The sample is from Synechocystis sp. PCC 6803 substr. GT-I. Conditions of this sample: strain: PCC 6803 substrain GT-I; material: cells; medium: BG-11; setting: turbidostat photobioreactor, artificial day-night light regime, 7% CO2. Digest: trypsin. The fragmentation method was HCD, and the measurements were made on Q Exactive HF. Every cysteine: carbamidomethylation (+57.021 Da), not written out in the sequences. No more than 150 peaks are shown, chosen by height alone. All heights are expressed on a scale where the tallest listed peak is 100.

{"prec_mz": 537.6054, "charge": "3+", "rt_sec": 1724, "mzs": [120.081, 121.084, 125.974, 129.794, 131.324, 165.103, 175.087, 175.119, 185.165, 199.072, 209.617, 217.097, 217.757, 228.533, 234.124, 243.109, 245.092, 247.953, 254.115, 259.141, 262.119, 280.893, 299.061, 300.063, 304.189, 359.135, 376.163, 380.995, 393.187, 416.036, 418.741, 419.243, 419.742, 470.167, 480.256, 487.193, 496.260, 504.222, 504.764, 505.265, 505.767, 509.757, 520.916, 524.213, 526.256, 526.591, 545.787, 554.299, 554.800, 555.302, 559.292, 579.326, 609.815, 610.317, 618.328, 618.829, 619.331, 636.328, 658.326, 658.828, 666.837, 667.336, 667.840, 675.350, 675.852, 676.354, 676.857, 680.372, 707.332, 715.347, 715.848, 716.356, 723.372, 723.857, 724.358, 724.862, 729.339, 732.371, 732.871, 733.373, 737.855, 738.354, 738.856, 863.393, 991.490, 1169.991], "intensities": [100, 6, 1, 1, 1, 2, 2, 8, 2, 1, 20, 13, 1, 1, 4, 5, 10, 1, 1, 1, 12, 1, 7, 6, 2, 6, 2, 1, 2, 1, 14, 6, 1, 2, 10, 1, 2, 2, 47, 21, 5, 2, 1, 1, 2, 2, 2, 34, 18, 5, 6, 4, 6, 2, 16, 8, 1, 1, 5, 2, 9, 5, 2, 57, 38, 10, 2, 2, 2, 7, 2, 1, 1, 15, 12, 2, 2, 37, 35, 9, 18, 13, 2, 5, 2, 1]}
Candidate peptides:
#1 FNNQVGDRTVGFTR - 99%
Molecular formula: C69H107N23O22; Monoisotopic mass: 1609.7961 Da; Precursor mass error: -1.1 ppm; Intensity explained: 80%; Protein match: Phycobilisome 32.1 kDa linker polypeptide, phycocyanin-associated, rod 1 (cpcC1, P73203); Order not fixed by the main ion series: G6-D7, G11-T13
Labelled peaks:
  120.081 imm(F)
  675.350 y12++
  504.764 y9++
  675.852 y12++ isotope
  732.371 y13++
  732.871 y13++ isotope
  554.299 y10++
  505.265 y9++ isotope
  554.800 y10++ isotope
  618.328 y11++
  723.857 y13-NH3++
  418.741 y7++
  724.358 y13-NH3++ isotope
  262.119 b2
  245.092 b2-NH3
  480.256 y4
  676.354 y12++ 2nd isotope
  733.373 y13++ 2nd isotope
  666.837 y12-NH3++
  618.829 y11++ isotope
  175.119 y1
  121.084 imm(F) isotope
  359.135 b3-NH3
  609.815 y11-NH3++
  419.243 y7++ isotope
  505.767 y9++ 2nd isotope
  243.109 int NQ
  667.336 y12-NH3++ isotope
  555.302 y10++ 2nd isotope
  579.326 y5
  234.124 a2
  376.163 b3
  991.490 y9-NH3
  680.372 y6
  610.317 y11-NH3++ isotope
  667.840 y12-NH3++ 2nd isotope
  676.857 y12++ 3rd isotope
  504.222 b4
  724.862 y13-NH3++ 2nd isotope
  545.787 y10-NH3++
  619.331 y11++ 2nd isotope
  487.193 b4-NH3
  419.742 y7++ 2nd isotope
  723.372 y13-H2O++
  259.141 y2-NH3